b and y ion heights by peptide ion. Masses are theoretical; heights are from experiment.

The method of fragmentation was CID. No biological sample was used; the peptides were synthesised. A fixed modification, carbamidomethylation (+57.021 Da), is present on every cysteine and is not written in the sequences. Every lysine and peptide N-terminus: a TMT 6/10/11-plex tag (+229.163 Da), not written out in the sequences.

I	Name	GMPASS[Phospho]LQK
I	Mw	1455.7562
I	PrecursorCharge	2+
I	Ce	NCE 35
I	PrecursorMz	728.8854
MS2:
* 287.192 27 = b1
* 376.276 40 = y1
* 418.232 100 = b2
* 436.228 1 = y5^2
* 471.747 5 = y6^2
* 504.334 22 = y2
* 515.285 5 = b3
* 520.273 4 = y7^2
* 585.793 4 = y8^2
* 586.322 27 = b4
* 617.418 91 = y3
* 673.354 20 = b5
* 784.417 10 = y4
* 840.352 5 = b6
* 871.449 5 = y5
* 942.486 35 = y6
* 953.436 3 = b7
* 1039.539 65 = y7
* 1081.495 22 = b8
* 1170.579 5 = y8

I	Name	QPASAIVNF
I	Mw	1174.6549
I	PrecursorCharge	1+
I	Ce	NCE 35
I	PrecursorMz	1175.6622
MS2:
* 358.229 17 = b1
* 455.282 2 = b2
* 526.319 11 = b3
* 613.351 21 = b4
* 684.388 57 = b5
* 797.472 100 = b6
* 818.441 35 = y8
* 896.540 94 = b7
* 1010.583 64 = b8

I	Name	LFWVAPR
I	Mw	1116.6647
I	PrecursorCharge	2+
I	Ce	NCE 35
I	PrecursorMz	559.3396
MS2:
* 175.119 6 = y1
* 272.172 8 = y2
* 343.209 37 = y3
* 442.277 12 = y4
* 490.323 20 = b2
* 628.357 23 = y5
* 676.402 30 = b3
* 775.425 100 = y6
* 846.508 69 = b5
* 943.560 4 = b6

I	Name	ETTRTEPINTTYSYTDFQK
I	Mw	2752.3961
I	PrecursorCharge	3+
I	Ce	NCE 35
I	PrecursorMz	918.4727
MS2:
* 326.205 1 = y3^2
* 359.213 8 = b1
* 376.276 25 = y1
* 409.732 3 = b5^2
* 434.242 1 = y5^2
* 460.260 13 = b2
* 474.253 14 = b6^2
* 504.334 12 = y2
* 515.774 3 = y6^2
* 522.780 4 = b7^2
* 561.308 1 = b3
* 579.322 7 = b8^2
* 636.343 8 = b9^2
* 651.403 55 = y3
* 686.867 13 = b10^2
* 691.346 2 = y9^2
* 717.409 3 = b4
* 737.391 23 = b11^2
* 741.869 6 = y10^2
* 766.430 22 = y4
* 798.891 11 = y11^2
* 818.457 28 = b5
* 855.433 6 = y12^2
* 862.439 67 = b13^2
* 867.477 29 = y5
* 903.959 28 = y13^2
* 943.970 7 = b14^2
* 947.500 10 = b6
* 994.494 13 = b15^2
* 1030.541 27 = y6
* 1044.552 4 = b7
* 1052.008 100 = b16^2
* 1097.055 1 = y16^2
* 1117.573 36 = y7
* 1125.542 8 = b17^2
* 1147.579 1 = y17^2
* 1157.636 4 = b8
* 1189.571 20 = b18^2
* 1198.103 11 = y18^2
* 1271.679 2 = b9
* 1280.636 13 = y8
* 1372.727 3 = b10
* 1381.684 7 = y9
* 1473.775 4 = b11
* 1482.731 6 = y10
* 1596.774 1 = y11
* 1636.838 1 = b12
* 1806.911 6 = y13

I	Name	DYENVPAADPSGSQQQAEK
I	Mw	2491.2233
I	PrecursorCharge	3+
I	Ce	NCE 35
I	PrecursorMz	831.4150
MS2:
* 345.197 2 = b1
* 376.276 28 = y1
* 416.740 3 = y5^2
* 480.769 6 = y6^2
* 505.318 14 = y2
* 508.260 3 = b2
* 524.285 3 = y7^2
* 552.796 3 = y8^2
* 576.355 18 = y3
* 596.312 3 = y9^2
* 637.303 2 = b3
* 644.838 100 = y10^2
* 702.352 27 = y11^2
* 704.414 12 = y4
* 737.870 15 = y12^2
* 751.346 5 = b4
* 773.389 3 = y13^2
* 821.915 58 = y14^2
* 850.414 87 = b5
* 871.450 2 = y15^2
* 928.471 2 = y16^2
* 947.467 2 = b6
* 960.531 11 = y6
* 992.992 3 = y17^2
* 1018.504 11 = b7
* 1047.563 4 = y7
* 1089.541 14 = b8
* 1104.585 3 = y8
* 1191.617 4 = y9
* 1204.568 28 = b9
* 1288.669 8 = y10
* 1301.621 1 = b10
* 1388.653 3 = b11
* 1403.696 4 = y11
* 1445.675 3 = b12
* 1545.771 1 = y13

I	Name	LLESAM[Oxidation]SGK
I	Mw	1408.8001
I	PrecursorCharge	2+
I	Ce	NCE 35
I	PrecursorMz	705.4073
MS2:
* 343.254 26 = b1
* 376.276 17 = y1
* 433.297 14 = y2
* 456.338 23 = b2
* 520.329 17 = y3
* 585.381 46 = b3
* 667.365 9 = y4
* 672.413 100 = b4
* 738.402 8 = y5
* 743.450 19 = b5
* 825.434 25 = y6
* 890.485 21 = b6
* 954.476 17 = y7
* 977.518 7 = b7
* 1034.539 8 = b8
* 1067.560 18 = y8

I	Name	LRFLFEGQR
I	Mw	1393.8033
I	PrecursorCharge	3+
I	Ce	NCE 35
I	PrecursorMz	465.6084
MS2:
* 175.119 19 = y1
* 250.181 19 = b2^2
* 323.716 10 = b3^2
* 343.254 14 = b1
* 360.199 62 = y3
* 380.258 14 = b4^2
* 448.735 5 = y7^2
* 453.792 19 = b5^2
* 489.242 38 = y4
* 518.313 100 = b6^2
* 546.824 38 = b7^2
* 610.853 100 = b8^2
* 636.310 52 = y5
* 749.394 10 = y6
* 896.462 10 = y7